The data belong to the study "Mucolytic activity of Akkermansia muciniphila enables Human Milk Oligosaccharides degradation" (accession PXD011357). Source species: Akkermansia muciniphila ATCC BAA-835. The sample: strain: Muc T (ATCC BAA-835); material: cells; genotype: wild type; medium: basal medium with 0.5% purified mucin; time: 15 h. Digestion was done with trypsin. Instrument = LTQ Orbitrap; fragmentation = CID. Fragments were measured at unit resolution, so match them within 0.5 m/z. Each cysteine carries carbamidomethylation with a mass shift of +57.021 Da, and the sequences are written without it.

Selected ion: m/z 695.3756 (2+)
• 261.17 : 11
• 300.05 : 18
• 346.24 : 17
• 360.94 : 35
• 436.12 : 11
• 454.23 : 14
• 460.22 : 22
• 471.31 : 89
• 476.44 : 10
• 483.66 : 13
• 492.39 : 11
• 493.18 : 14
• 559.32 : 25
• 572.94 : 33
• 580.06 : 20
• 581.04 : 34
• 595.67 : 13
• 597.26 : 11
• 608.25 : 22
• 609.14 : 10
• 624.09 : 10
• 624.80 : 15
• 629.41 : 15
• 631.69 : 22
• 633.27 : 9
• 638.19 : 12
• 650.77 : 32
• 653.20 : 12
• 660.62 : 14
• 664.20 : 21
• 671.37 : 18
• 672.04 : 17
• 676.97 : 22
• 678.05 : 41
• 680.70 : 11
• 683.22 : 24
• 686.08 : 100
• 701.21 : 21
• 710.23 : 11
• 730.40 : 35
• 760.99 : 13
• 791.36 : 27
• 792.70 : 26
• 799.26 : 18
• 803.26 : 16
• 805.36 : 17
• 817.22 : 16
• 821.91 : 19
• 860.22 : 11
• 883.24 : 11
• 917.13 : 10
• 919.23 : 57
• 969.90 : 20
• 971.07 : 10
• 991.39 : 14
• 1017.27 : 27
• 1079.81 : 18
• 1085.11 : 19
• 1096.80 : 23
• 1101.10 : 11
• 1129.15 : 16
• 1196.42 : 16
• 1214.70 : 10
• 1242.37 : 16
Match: AVAMSISTGTPLNK
Probability: 99%
Modifications: none | Molecular formula: C59H104N16O20S | Calculated mass: 1388.7334 Da | Precursor error: +2.4 ppm | Matched intensity: 34% | Bond coverage: 7 of 13 | Source protein: Argininosuccinate lyase (argH, B2UQD9) | Taxon: Akkermansia muciniphila | Neutral mass: 1388.737 Da | Residues whose order the peaks leave open: A1-M4, G9-T10, P11-L12, N13-K14
Labelled peaks:
  261.17 y2
  454.23 y4-NH3
  460.22 b5
  471.31 y4
  572.94 b6
  629.41 y6
  650.77 y13-H2O++
  686.08 precursor-H2O++
  730.40 y7
  817.22 y8
  919.23 b10
  1017.27 y10